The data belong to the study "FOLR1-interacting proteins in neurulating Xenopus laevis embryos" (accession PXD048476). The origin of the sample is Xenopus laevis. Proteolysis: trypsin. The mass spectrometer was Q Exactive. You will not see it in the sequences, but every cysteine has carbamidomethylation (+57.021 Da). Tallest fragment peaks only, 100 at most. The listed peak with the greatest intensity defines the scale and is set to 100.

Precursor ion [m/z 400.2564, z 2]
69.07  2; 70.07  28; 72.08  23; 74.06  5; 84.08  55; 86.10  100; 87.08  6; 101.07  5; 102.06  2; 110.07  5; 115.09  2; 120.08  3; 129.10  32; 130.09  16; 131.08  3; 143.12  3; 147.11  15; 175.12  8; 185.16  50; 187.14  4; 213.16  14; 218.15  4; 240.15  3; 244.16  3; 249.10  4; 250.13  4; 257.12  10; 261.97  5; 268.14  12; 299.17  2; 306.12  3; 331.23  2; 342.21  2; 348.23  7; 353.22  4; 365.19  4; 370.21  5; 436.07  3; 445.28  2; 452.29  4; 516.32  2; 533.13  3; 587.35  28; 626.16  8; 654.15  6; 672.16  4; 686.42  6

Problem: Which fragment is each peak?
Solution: 147.11: y1 +K | 218.15: y2 +A | 331.23: y3 +L | 445.28: y4 +N | 516.32: y5 +A | 587.35: y6 +A | 686.42: y7 +V | 213.16: b2 +IV | 129.10: y1-H2O | 130.09: y1-NH3 | 185.16: a2 | 257.12: internal-AAN | 299.17: internal-ANL | 370.21: internal-AANL | 72.08: imm V | 86.10: imm L/I

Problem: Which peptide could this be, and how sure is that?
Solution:
* IVAANLAK [confident]